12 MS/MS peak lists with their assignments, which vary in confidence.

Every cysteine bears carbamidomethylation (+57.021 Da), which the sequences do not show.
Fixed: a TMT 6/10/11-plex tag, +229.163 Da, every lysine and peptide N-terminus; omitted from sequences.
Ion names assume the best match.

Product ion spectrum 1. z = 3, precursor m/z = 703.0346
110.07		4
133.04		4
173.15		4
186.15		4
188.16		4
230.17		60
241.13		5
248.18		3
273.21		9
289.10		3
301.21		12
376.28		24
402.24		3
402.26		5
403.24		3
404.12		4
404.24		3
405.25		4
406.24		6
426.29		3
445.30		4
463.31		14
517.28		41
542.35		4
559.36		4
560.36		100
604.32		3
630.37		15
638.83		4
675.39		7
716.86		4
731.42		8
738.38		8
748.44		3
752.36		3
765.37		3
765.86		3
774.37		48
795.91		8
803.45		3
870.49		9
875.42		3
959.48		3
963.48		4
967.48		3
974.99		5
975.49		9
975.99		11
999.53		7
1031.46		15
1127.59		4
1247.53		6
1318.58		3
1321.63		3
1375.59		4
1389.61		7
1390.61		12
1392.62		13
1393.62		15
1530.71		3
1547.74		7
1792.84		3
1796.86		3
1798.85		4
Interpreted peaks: y1 (376.28), y2 (463.31), y3 (560.36), y4 (675.39), y5 (803.45), y6 (963.48), y11^2+ (795.91), b1 (301.21), b2 (402.26), b3 (517.28), b4 (630.37), b5 (731.42), b10^2+ (716.86), b11 (1547.74), b11^2+ (774.37), y2-H2O (445.30), y3-H2O (542.35), b6-NH3 (870.49), b7-NH3 (999.53), b8-NH3 (1127.59), b11-NH3 (1530.71), b11-H2O^2+ (765.37), b11-NH3^2+ (765.86), a1 (273.21), QC internal (289.10), CQD internal (404.12), Imm-C(cam) (133.04), whole tag (230.17)
Suggested sequence: ATN[+0.9840]LTREQCQDPSK
Probability correct: 99%

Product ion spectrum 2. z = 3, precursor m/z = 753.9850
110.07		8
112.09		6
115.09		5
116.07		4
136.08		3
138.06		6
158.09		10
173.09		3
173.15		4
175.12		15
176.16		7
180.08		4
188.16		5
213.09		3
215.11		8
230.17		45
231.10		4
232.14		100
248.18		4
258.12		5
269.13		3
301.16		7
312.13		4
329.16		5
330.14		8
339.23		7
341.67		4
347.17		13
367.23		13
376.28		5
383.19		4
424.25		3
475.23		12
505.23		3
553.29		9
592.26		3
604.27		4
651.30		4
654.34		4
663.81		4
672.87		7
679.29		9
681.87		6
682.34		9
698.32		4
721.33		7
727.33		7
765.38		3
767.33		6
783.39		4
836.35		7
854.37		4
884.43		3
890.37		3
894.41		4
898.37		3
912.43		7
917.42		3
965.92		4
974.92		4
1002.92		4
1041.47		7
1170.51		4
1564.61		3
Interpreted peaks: y1 (175.12), y2 (232.14), y3 (347.17), y5 (475.23), y6 (604.27), y7 (767.33), b1 (367.23), b2 (424.25), b3 (553.29), b4 (682.34), b4^2+ (341.67), b5 (783.39), b6 (912.43), b7 (1041.47), b8 (1170.51), b9^2+ (663.81), y1-NH3 (158.09), y2-NH3 (215.11), y3-H2O (329.16), y3-NH3 (330.14), y8-H3PO4 (836.35), y16-H3PO4^2+ (898.37), b5-H2O (765.38), b5-H2O^2+ (383.19), b6-H2O (894.41), b10-H3PO4^2+ (698.32), b15-H3PO4^2+ (965.92), a1 (339.23), a4 (654.34), a6 (884.43), p-H3PO4^3+ (721.33), ET-H2O internal (213.09), ET internal (231.10), Imm-H (110.07), Imm-R-NH3 (112.09), Imm-Y (136.08), whole tag (230.17)
Suggested sequence: HGEETEEERS[+79.9663]YEGAN[+0.9840]GR
Probability correct: 99%

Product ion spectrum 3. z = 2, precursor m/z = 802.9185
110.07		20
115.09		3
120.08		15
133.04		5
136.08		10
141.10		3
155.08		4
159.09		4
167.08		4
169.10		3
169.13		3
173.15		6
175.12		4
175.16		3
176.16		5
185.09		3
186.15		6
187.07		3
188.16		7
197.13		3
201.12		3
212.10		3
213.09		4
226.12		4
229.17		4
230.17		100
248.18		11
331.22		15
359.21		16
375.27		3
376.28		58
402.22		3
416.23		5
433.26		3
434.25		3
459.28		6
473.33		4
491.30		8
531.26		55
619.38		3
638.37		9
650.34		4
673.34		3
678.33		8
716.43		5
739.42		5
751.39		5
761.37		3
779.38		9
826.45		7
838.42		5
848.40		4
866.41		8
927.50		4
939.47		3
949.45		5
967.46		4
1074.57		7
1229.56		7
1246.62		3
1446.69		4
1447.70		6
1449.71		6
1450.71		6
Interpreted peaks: y1 (376.28), y2 (491.30), y3 (638.37), y4 (739.42), y5 (826.45), y6 (927.50), y7 (1074.57), y9 (1246.62), b1 (359.21), b2 (416.23), b3 (531.26), b4 (678.33), b5 (779.38), b6 (866.41), b7 (967.46), b9 (1229.56), b5-H2O (761.37), b6-H2O (848.40), b7-H2O (949.45), a1 (331.22), a4 (650.34), a5 (751.39), a6 (838.42), a7 (939.47), Imm-F (120.08), whole tag (230.17)
Suggested sequence: EGN[+0.9840]FTSTFDK
Probability correct: 99%

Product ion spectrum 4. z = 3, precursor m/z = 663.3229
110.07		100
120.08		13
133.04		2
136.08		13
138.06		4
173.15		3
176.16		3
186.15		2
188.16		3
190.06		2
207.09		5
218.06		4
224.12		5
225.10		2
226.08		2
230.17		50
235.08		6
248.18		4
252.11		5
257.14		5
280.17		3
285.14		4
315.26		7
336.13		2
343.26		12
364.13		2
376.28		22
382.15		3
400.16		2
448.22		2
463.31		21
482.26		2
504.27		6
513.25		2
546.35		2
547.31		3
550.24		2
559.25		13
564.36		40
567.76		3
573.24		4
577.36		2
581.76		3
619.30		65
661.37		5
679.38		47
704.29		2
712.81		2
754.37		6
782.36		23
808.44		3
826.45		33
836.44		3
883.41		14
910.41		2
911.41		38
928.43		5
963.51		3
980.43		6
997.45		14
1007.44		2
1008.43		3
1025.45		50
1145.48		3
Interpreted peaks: y1 (376.28), y2 (463.31), y3 (564.36), y4 (679.38), y5 (826.45), y6 (963.51), y6^2+ (482.26), b1 (343.26), b5 (910.41), b6 (1025.45), b7^2+ (581.76), b9^2+ (712.81), y3-H2O (546.35), y4-H2O (661.37), y5-H2O (808.44), b6-H2O (1007.44), b6-NH3 (1008.43), b7-NH3 (1145.48), b7-NH3^2+ (573.24), b9-NH3^2+ (704.29), a1 (315.26), a6 (997.45), HF-CO internal (257.14), HF internal (285.14), N[+0.9840]HF internal (400.16), Imm-H (110.07), Imm-F (120.08), Imm-C(cam) (133.04), Imm-Y (136.08), whole tag (230.17)
Suggested sequence: LCDYEN[+0.9840]HFN[+0.9840]TSK
Probability correct: 99%

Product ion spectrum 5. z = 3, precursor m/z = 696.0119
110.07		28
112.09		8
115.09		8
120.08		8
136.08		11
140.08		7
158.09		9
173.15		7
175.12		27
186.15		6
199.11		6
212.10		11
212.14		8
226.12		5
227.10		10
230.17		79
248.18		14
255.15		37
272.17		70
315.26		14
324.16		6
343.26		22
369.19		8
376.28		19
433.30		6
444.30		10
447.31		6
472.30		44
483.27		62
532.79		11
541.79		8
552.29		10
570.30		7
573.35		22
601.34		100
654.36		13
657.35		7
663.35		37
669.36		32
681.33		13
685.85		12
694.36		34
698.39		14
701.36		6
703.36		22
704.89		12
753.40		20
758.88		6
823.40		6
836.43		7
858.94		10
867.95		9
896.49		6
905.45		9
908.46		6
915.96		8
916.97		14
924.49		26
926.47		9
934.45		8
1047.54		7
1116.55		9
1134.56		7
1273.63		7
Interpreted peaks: y1 (175.12), y2 (272.17), y4 (483.27), b1 (343.26), b2 (472.30), b3 (601.34), b4 (698.39), b6 (924.49), b9^2+ (654.36), y1-NH3 (158.09), y2-NH3 (255.15), y3-NH3 (369.19), y5-H3PO4 (552.29), y6-H3PO4 (681.33), y9-H3PO4^2+ (532.79), y12-H3PO4^2+ (694.36), y13-H3PO4^2+ (758.88), y14-H3PO4^2+ (823.40), b11-H3PO4^2+ (753.40), b13-H3PO4^2+ (858.94), a1 (315.26), a2 (444.30), a3 (573.35), a6 (896.49), p-H3PO4^3+ (663.35), EP-CO internal (199.11), PN internal (212.10), EP internal (227.10), EPP internal (324.16), Imm-R-NH3 (112.09), whole tag (230.17)
Suggested sequence: LEEPPELNRQ[+0.9840]S[+79.9663]PNPR
Probability correct: 95%
Other candidates: LEEPPELN[+0.9840]RQS[+79.9663]PNPR [5%]

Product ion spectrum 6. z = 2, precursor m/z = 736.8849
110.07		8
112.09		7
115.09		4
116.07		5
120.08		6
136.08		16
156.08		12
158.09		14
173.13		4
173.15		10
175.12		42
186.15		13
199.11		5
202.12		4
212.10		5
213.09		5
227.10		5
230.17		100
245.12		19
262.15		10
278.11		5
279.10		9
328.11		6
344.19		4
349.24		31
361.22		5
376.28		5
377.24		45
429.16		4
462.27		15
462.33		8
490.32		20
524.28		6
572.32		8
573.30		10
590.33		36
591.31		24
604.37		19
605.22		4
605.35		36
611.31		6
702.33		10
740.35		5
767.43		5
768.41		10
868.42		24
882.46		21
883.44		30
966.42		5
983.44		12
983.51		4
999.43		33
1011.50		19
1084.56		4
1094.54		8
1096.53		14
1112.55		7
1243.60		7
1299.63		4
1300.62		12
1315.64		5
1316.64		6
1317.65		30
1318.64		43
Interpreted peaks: y1 (175.12), y2 (262.15), y3 (361.22), y4 (462.27), y5 (590.33), y7 (868.42), y8 (983.44), y9 (1096.53), b1 (377.24), b2 (490.32), b3 (605.35), b4 (768.41), b5 (883.44), b6 (1011.50), b7 (1112.55), y1-NH3 (158.09), y2-NH3 (245.12), y3-NH3 (344.19), y5-H2O (572.32), y5-NH3 (573.30), y8-NH3 (966.42), b7-H2O (1094.54), a1 (349.24), a2 (462.33), a6 (983.51), a7 (1084.56), N[+0.9840]Y internal (279.10), Imm-R-NH3 (112.09), Imm-F (120.08), Imm-Y (136.08), whole tag (230.17)
Suggested sequence: FIN[+0.9840]YN[+0.9840]QTVSR
Probability correct: 95%

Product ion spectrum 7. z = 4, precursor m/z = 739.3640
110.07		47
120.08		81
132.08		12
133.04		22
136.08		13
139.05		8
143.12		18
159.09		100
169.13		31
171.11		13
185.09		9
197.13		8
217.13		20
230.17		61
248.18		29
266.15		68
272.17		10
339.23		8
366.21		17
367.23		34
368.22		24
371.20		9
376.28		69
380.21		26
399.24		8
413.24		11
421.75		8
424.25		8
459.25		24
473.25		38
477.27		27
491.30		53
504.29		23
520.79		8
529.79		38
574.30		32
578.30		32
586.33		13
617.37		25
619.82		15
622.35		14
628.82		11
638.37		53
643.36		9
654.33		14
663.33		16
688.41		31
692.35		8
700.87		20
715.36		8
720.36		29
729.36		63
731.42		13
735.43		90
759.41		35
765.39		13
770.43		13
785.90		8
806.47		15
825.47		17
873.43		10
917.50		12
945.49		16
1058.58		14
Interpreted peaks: y1 (376.28), y2 (491.30), y3 (638.37), y4 (735.43), y4^2+ (368.22), y5 (806.47), b1 (367.23), b2 (424.25), b4 (622.35), b5 (759.41), b5^2+ (380.21), b6 (945.49), b6^2+ (473.25), b7 (1058.58), b7^2+ (529.79), b8^2+ (586.33), b9^2+ (643.36), b10^2+ (700.87), b11^2+ (765.39), b13^2+ (873.43), b5-H2O^2+ (371.20), b7-H2O^2+ (520.79), b10-NH3^2+ (692.35), a1 (339.23), a5 (731.42), a6 (917.50), Imm-H (110.07), Imm-F (120.08), Imm-C(cam) (133.04), Imm-W (159.09), whole tag (230.17)
Suggested sequence: HGPTHWLLNN[+0.9840]ETDCGWAPFDK
Probability correct: 85%
Other candidates: HGPTHWLLN[+0.9840]NETDCGWAPFDK [10%]

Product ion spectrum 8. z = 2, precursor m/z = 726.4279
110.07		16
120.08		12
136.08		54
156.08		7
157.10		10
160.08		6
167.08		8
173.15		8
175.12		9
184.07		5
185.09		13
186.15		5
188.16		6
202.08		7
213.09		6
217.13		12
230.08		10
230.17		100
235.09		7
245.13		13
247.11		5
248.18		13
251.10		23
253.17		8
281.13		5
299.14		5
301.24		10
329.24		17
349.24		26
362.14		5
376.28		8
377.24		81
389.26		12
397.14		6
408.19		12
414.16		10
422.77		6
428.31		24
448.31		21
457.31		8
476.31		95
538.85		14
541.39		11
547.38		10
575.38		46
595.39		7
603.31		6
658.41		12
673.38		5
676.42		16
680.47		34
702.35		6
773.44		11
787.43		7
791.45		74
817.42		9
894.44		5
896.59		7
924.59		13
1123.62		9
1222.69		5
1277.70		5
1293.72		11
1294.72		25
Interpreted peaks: y1 (376.28), y8 (1123.62), b1 (329.24), b2 (428.31), b3 (575.38), b4 (676.42), b5 (791.45), b4-H2O (658.41), b5-H2O (773.44), a1 (301.24), a3 (547.38), Imm-F (120.08), whole tag (230.17)
Suggested sequence: VVFTDLGN[+0.9840]K
Probability correct: 98%

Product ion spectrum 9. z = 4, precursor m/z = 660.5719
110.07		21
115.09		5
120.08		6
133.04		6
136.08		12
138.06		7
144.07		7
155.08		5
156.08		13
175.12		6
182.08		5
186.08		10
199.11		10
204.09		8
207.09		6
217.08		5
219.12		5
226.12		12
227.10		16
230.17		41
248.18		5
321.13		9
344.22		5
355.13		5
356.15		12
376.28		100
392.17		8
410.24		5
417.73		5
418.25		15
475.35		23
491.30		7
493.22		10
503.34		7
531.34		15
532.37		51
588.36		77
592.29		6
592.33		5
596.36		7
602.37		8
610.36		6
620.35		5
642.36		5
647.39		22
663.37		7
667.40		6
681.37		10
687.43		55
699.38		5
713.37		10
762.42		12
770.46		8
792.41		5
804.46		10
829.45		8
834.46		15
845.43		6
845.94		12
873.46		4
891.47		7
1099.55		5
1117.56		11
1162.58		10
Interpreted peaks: -
Suggested sequence: no reliable match

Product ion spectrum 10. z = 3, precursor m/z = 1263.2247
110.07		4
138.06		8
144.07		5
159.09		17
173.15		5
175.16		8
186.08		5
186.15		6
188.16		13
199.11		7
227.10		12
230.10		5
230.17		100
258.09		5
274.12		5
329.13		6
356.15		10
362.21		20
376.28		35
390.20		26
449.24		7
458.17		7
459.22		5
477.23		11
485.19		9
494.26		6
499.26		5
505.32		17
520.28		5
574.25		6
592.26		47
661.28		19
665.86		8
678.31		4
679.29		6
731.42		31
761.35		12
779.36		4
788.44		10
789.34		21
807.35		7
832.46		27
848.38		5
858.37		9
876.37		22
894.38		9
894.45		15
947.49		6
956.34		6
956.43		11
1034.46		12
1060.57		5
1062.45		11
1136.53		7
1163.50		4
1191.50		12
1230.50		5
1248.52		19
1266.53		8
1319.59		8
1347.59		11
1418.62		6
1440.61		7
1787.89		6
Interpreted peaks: y1 (376.28), y2 (505.32), y4 (731.42), y5 (832.46), y6 (947.49), y7 (1060.57), y9^2+ (665.86), y13 (1787.89), y13^2+ (894.45), y17^2+ (1136.53), b1 (390.20), b2 (477.23), b3 (592.26), b4 (679.29), b5 (807.35), b2-H2O (459.22), b3-H2O (574.25), b4-H2O (661.28), b5-H2O (789.34), b6-H3PO4 (876.37), b6-H2O (956.34), b7-H3PO4 (1062.45), b8-H3PO4 (1191.50), b9-H3PO4 (1248.52), b10-H3PO4 (1347.59), b11-H3PO4 (1418.62), a1 (362.21), a2 (449.24), a5 (779.36), TP internal (199.11), PE internal (227.10), PC-CO internal (230.10), PC internal (258.09), PCA internal (329.13), PEE internal (356.15), EPCA internal (458.17), PEEE internal (485.19), NRLD internal (499.26), Imm-W (159.09), whole tag (230.17)
Suggested sequence: CSDSQS[+79.9663]WEGVAPEEEPCAENRLDTPEEK
Probability correct: 95%

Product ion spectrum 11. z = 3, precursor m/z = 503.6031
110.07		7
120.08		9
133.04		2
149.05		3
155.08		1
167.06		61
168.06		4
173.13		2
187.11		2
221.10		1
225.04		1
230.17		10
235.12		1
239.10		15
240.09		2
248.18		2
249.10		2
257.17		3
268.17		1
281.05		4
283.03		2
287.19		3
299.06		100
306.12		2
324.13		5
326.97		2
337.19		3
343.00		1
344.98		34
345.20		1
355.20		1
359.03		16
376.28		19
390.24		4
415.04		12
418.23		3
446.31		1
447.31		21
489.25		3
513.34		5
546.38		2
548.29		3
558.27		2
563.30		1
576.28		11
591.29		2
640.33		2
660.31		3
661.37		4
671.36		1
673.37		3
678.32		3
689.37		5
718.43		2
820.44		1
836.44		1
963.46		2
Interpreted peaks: y1 (376.28), y2 (513.34), y2^2+ (257.17), y3 (673.37), y3^2+ (337.19), y4 (820.44), b1 (345.20), b3 (489.25), b4 (576.28), b5 (689.37), b6 (836.44), b4-H2O (558.27), b5-H2O (671.36), a4 (548.29), a5 (661.37), Imm-H (110.07), Imm-F (120.08), Imm-C(cam) (133.04), whole tag (230.17)
Suggested sequence: N[+0.9840]GSSIFCHK
Probability correct: 99%

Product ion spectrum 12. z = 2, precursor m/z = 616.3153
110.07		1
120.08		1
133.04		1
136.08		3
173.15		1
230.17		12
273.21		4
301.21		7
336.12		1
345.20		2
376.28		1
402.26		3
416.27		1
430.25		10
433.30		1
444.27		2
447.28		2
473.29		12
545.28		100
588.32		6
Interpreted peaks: -
Suggested sequence: unknown

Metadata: The material is from Mus musculus.